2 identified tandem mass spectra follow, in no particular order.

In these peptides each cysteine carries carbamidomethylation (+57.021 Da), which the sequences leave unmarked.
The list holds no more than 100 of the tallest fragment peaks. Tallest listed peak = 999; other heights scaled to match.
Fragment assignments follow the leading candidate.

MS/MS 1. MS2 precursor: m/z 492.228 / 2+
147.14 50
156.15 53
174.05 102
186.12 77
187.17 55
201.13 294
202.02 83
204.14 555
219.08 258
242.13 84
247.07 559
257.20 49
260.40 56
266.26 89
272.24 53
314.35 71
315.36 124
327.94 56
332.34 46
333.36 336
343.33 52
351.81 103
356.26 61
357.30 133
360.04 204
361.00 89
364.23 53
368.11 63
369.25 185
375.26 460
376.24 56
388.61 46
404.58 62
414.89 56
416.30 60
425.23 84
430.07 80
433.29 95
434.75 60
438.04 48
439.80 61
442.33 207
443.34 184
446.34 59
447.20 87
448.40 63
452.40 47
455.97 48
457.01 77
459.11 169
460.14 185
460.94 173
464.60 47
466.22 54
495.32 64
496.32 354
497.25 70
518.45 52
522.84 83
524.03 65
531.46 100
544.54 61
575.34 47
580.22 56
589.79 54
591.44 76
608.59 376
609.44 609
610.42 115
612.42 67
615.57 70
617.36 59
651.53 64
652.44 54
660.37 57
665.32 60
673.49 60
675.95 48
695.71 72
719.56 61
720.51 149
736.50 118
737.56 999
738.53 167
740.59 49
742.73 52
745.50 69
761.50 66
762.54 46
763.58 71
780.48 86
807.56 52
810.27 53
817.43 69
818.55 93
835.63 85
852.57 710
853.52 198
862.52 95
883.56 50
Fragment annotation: y_1 +K = 147.14 | y_2 +G = 204.14 | y_3 +Q(deam) = 333.36 | y_4 +Y = 496.32 | y_5 +L = 609.44 | y_6 +Q = 737.56 | y_6 2+ = 369.25 | y_7 +D = 852.57 | b_2 +MD = 247.07 | b_3 +Q = 375.26 | b_5 +LY = 651.53 | b_6 +Q(deam) = 780.48 | y_3-H2O = 315.36 | y_6-NH3 = 720.51 | b_3-H2O = 357.30 | a_2 = 219.08 | b_3 13C = 376.24 | y_4 13C = 497.25 | y_5 13C = 610.42 | y_6 13C = 738.53 | y_7 13C = 853.52
Shortlist:
* MDQLYQ(deam)GK [0.95]
Mods: deamidation on Q6
Theoretical neutral mass: 982.4430 Da
Intensity explained: 49%
Neutral mass: 982.441 Da

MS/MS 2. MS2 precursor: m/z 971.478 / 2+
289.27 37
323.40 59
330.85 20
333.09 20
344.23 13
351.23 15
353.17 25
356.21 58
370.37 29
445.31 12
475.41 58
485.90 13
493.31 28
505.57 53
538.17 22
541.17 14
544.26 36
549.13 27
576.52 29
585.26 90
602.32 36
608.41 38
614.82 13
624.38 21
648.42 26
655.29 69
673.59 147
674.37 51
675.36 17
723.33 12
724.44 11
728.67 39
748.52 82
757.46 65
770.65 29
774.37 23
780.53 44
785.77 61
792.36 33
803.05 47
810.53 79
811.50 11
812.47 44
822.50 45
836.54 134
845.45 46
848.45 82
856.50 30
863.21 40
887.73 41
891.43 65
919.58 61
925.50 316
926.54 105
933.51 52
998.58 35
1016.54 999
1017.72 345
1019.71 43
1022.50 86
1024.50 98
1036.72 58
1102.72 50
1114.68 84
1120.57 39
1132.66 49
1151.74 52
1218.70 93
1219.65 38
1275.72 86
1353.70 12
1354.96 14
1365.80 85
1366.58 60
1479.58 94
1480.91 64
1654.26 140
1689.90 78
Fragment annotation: y_2 +NR = 289.27 | y_7 = 822.50 | y_8 +P = 919.58 | y_9 +P = 1016.54 | y_11 +SD = 1218.70 | y_12 +F = 1365.80 | b_5 = 576.52 | b_7 +FS = 810.53 | b_8 +D = 925.50 | b_9 +P = 1022.50 | b_12 +PFS = 1353.70 | y_9-H2O = 998.58 | y_10-NH3 = 1114.68 | b_4-H2O = 445.31 | b_7 13C = 811.50 | b_8 13C = 926.54 | y_9 13C = 1017.72 | y_11 13C = 1219.65
Shortlist:
* DHPLLFSDPPFSPTTNR via the M+1 peak [0.99]
Mods: none
Theoretical neutral mass: 1939.9428 Da
Intensity explained: 46%
Neutral mass: 1940.941 Da (M+1 peak)

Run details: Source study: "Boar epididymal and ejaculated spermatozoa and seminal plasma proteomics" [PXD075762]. Sample: Sus scrofa domesticus. The study characterises the proteomes of boar epididymal spermatozoa, ejaculated spermatozoa and seminal plasma to identify seminal plasma proteins bound to ejaculated sperm. Pooled samples from several boars were separated by SDS-PAGE into 20 gel bands each, and each band was analysed by nanoLC-MS/MS, in technical triplicate for the sperm samples. The protein sample was treated with trypsin for digestion. Spectra were recorded on LTQ Orbitrap Velos using CID fragmentation. Expect fragment mass errors of up to 0.5 m/z.